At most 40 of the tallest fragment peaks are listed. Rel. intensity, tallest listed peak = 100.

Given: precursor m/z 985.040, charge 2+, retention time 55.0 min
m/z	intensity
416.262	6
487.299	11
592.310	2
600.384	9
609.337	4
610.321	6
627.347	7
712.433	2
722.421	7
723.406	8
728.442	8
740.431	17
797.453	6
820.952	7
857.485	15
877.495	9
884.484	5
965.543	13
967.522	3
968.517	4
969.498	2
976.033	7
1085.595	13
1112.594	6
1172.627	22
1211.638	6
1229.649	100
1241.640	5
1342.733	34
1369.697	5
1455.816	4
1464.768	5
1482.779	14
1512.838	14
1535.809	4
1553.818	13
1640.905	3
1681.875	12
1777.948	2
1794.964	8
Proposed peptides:
1) SQIQGLIGSVEEQLAQLR (99%)
PTMs: none | Molecular formula: C84H145N25O29 | Calculated mass: 1968.0640 Da | Cleavages seen: 15 of 17 | Neutral mass: 1968.065 Da | Order not fixed by the main ion series: S1-Q2, V10-E11
Identified fragments: 416.262 is y3, 487.299 is y4, 600.384 is y5, 609.337 is b6-H2O, 610.321 is b6-NH3, 627.347 is b6, 712.433 is a7, 722.421 is b7-H2O, 723.406 is b7-NH3, 728.442 is y6, 740.431 is b7, 797.453 is b8, 820.952 is y15^2+, 857.485 is y7, 877.495 is y16^2+, 884.484 is b9, 965.543 is b10-H2O, 968.517 is y8-H2O, 969.498 is y8-NH3, 976.033 is precursor-H2O^2+, 1085.595 is y9, 1112.594 is b11, 1172.627 is y10, 1211.638 is y11-H2O, 1229.649 is y11, 1241.640 is b12, 1342.733 is y12, 1369.697 is b13, 1455.816 is y13, 1464.768 is b14-H2O, 1482.779 is b14, 1512.838 is y14, 1535.809 is b15-H2O, 1553.818 is b15, 1640.905 is y15, 1681.875 is b16, 1777.948 is b17-NH3, 1794.964 is b17

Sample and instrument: The analysed material came from Staphylococcus aureus. Activity-based protein profiling was used to find active retaining glycosidases in methicillin-resistant Staphylococcus aureus as possible drug targets. Live USA300 JE2 cells were labelled with a cocktail of three biotinylated glycosidase probes or with DMSO vehicle, in three biological replicates, and the probe-bound proteins were enriched on streptavidin and identified by LC-MS/MS. Candidate enzymes were then tested by CRISPRi silencing for growth, biofilm formation and virulence. Recorded for this sample: strain: USA300 JE2; material: cells; medium: tryptic soy agar with 100 mM MgCl2; time: 24 h growth; extract: streptavidin enrichment of probe-labelled proteins. Enzyme used for proteolysis: trypsin. Peptides were fragmented with CID and the spectra were recorded on LTQ Orbitrap.